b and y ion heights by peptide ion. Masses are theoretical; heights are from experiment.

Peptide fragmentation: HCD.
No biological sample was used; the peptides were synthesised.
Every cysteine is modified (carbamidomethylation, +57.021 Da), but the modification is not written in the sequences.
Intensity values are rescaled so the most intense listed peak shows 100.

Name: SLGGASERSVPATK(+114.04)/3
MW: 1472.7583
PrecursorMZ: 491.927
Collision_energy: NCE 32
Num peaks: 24
201.123 62 b2
258.145 7 b3
261.156 94 y1
265.650 5 y4^2
315.166 2 b4
362.203 81 y2
386.203 2 b5
423.209 2 b9^2
433.241 10 y3
521.270 1 b11^2
530.293 100 y4
544.788 2 y9^2
556.788 1 b12^2
580.307 92 y10^2
607.312 2 b13^2
608.818 33 y11^2
637.328 17 y12^2
845.411 7 b9
872.495 2 y7
944.480 11 b10
1001.537 2 y8
1088.569 4 y9
1112.569 2 b12
1159.607 3 y10

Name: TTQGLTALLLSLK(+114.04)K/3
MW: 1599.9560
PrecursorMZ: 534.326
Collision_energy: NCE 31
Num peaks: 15
147.113 12 y1
203.103 16 b2
351.729 7 y5^2
389.251 25 y2
502.335 21 y3
589.367 100 y4
602.314 4 b6
673.352 18 b7
702.451 78 y5
786.436 19 b8
815.535 35 y6
899.520 7 b9
928.619 9 y7
999.656 5 y8
1100.704 8 y9

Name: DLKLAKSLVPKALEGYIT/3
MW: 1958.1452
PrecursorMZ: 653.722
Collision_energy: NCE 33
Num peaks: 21
120.066 61 y1
229.118 20 b2
233.150 66 y2
357.213 13 b3
435.276 2 b8^2
470.297 31 b4
484.811 8 b9^2
533.337 2 b10^2
541.334 35 b5
632.903 8 b12^2
669.429 15 b6
689.445 5 b13^2
753.966 6 b14^2
756.461 7 b7
782.477 27 b15^2
864.009 71 b16^2
869.545 16 b8
920.551 6 b17^2
968.614 100 b9
991.546 13 y9
1065.667 3 b10

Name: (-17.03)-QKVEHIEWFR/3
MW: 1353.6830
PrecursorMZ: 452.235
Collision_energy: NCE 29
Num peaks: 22
175.119 12 y1
240.134 25 b2
303.156 27 b5^2
322.187 15 y2
339.203 10 b3
359.698 7 b6^2
375.700 7 y5^2
424.219 10 b7^2
444.230 46 y6^2
468.245 7 b4
508.267 61 y3
508.751 17 y7^2
517.259 1 b8^2
558.285 47 y8^2
605.304 79 b5
622.333 1 y9^2
637.309 100 y4
718.388 6 b6
750.393 37 y5
847.431 3 b7
887.452 6 y6
1016.495 3 y7

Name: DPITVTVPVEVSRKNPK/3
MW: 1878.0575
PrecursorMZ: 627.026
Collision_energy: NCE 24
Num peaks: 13
147.113 6 y1
213.087 14 b2
244.166 6 y2
326.171 19 b3
427.219 14 b4
526.287 6 b5
577.338 22 y10^2
677.396 64 y12^2
726.930 56 y13^2
777.454 100 y14^2
818.457 3 b15^2
833.996 17 y15^2
1153.669 6 y10

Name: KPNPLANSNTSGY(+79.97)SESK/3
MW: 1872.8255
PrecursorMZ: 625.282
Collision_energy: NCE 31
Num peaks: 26
147.113 8 y1
226.155 11 b2
234.145 23 y2
275.671 2 b5^2
340.198 13 b3
363.187 5 y3
368.211 2 b7^2
375.639 2 y6^2
411.727 7 b8^2
419.155 13 y7^2
437.251 5 b4
450.219 18 y4
468.749 2 b9^2
469.679 8 y8^2
519.272 21 b10^2
550.335 22 b5
621.372 35 b6
693.249 16 y5
735.415 36 b7
750.271 94 y6
822.447 26 b8
837.303 100 y7
936.490 27 b9
938.350 32 y8
1037.537 2 b10
1052.393 6 y9